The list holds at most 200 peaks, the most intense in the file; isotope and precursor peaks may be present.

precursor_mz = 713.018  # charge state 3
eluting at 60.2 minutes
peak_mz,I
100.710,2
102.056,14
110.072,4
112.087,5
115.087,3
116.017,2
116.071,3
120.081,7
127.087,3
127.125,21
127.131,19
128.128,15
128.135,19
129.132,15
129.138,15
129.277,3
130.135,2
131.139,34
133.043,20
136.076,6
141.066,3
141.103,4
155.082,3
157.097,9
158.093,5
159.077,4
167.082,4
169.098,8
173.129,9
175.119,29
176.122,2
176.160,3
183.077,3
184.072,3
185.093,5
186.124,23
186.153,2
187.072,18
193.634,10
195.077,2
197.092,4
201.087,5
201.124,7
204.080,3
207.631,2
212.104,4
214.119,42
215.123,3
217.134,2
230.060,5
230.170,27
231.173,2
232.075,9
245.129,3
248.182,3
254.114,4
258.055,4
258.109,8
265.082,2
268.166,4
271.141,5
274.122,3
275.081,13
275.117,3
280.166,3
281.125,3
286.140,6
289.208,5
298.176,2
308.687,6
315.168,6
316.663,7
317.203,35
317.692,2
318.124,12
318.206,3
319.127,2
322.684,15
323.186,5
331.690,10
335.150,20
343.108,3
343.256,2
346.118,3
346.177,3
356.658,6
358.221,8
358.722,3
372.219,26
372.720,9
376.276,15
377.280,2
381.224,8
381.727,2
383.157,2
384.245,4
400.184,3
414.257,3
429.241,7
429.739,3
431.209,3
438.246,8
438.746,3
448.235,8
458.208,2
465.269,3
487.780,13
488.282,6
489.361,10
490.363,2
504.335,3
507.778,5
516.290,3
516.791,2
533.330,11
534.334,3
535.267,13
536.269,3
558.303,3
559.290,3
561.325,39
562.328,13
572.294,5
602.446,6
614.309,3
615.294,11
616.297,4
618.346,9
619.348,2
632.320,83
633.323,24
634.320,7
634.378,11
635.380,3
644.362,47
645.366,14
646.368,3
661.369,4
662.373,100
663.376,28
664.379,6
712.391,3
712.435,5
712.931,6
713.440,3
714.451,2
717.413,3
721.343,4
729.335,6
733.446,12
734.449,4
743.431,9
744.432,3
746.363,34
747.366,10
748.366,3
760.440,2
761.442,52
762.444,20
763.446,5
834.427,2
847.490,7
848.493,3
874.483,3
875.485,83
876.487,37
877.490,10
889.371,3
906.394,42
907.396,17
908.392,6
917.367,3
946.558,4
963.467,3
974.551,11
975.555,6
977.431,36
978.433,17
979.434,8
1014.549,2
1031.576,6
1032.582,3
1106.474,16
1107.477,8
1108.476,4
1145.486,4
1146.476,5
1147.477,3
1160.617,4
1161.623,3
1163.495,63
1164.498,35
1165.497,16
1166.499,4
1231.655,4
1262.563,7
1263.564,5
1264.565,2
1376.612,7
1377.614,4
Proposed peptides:
1. (tmt)-SPFTVNVGEAC(cam)NPSLC(cam)R (confidence 99%)
PTMs: a TMT 6/10/11-plex tag on the N-terminus, carbamidomethylation on C11 and carbamidomethylation on C16 | Elemental formula: C87[13C]4H146N25[15N]O29S2 | Calculated mass: 2136.0295 Da | Matched intensity: 82% | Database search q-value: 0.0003 | Stretches of unproven order: none
Explained peaks: 102.06 = Imm-E, 112.09 = Imm-R-NH3, 120.08 = Imm-F, 127.13 = reporter, 127.13 = reporter, 128.13 = reporter, 128.14 = reporter, 129.13 = reporter, 129.14 = reporter, 130.14 = reporter, 131.14 = reporter, 133.04 = Imm-C(cam), 157.10 = VG internal, 158.09 = y(1)-NH3, 159.08 = GE-CO internal, 167.08 = PS-H2O internal, 173.13 = TV-CO internal, 175.12 = y(1), 176.12 = y(1) 13C, 183.08 = EA-H2O internal, 185.09 = PS internal, 186.12 = VN-CO internal, 187.07 = GE internal, 201.09 = EA internal, 201.12 = TV internal, 204.08 = AC(cam)-CO internal, 212.10 = NP internal, 214.12 = VN internal, 215.12 = VN internal 13C, 217.13 = PF-CO internal, 230.17 = intact tag, 231.17 = intact tag 13C, 232.08 = AC(cam) internal, 245.13 = PF internal, 258.11 = GEA internal, 271.14 = NVG internal, 274.12 = LC(cam) internal, 275.08 = C(cam)N internal, 280.17 = PSL-H2O internal, 286.14 = VGE internal, 289.21 = a(1), 298.18 = PSL internal, 315.17 = TVN internal, 316.66 = y(5)++, 317.20 = b(1), 318.12 = y(2)-NH3, 318.21 = b(1) 13C, 319.13 = y(2)-NH3 13C, 335.15 = y(2), 346.12 = AC(cam)N internal, 346.18 = PFT internal, 400.18 = NVGE internal, 414.26 = b(2), 431.21 = y(3)-NH3, 448.24 = y(3), 458.21 = PSLC(cam) internal, 533.33 = a(3), 534.33 = a(3) 13C, 535.27 = y(4), 536.27 = y(4) 13C, 559.29 = PFTVN internal, 561.33 = b(3), 562.33 = b(3) 13C, 614.31 = y(5)-H2O, 615.29 = y(5)-NH3, 616.30 = y(5)-NH3 13C, 632.32 = y(5), 633.32 = y(5) 13C, 634.38 = a(4), 635.38 = a(4) 13C, 644.36 = b(4)-H2O, 645.37 = b(4)-H2O 13C, 646.37 = b(4)-H2O 13C2, 662.37 = b(4), 663.38 = b(4) 13C, 664.38 = b(4) 13C2, 729.34 = y(6)-NH3, 733.45 = a(5), 734.45 = a(5) 13C, 743.43 = b(5)-H2O, 744.43 = b(5)-H2O 13C, 746.36 = y(6), 747.37 = y(6) 13C, 748.37 = y(6) 13C2, 761.44 = b(5), 762.44 = b(5) 13C, 763.45 = b(5) 13C2, 847.49 = a(6), 848.49 = a(6) 13C, 875.49 = b(6), 876.49 = b(6) 13C, 877.49 = b(6) 13C2, 889.37 = y(7)-NH3, 906.39 = y(7), 907.40 = y(7) 13C, 908.39 = y(7) 13C2, 946.56 = a(7), 974.55 = b(7), 975.56 = b(7) 13C, 977.43 = y(8), 978.43 = y(8) 13C, 979.43 = y(8) 13C2, 1014.55 = b(8)-NH3, 1031.58 = b(8), 1032.58 = b(8) 13C, 1106.47 = y(9), 1107.48 = y(9) 13C, 1108.48 = y(9) 13C2, 1145.49 = y(10)-H2O, 1146.48 = y(10)-NH3, 1147.48 = y(10)-NH3 13C, 1160.62 = b(9), 1161.62 = b(9) 13C, 1163.50 = y(10), 1164.50 = y(10) 13C, 1165.50 = y(10) 13C2, 1166.50 = y(10) 13C3, 1231.66 = b(10), 1262.56 = y(11), 1263.56 = y(11) 13C, 1264.57 = y(11) 13C2, 1376.61 = y(12), 1377.61 = y(12) 13C

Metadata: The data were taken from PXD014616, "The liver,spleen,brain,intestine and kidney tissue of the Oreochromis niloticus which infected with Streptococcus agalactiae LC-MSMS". Sample origin: Oreochromis niloticus niloticus. Sample details: fraction: 5. The enzyme used for digestion was trypsin. The mass spectrometer used was Q Exactive, with HCD as the fragmentation method.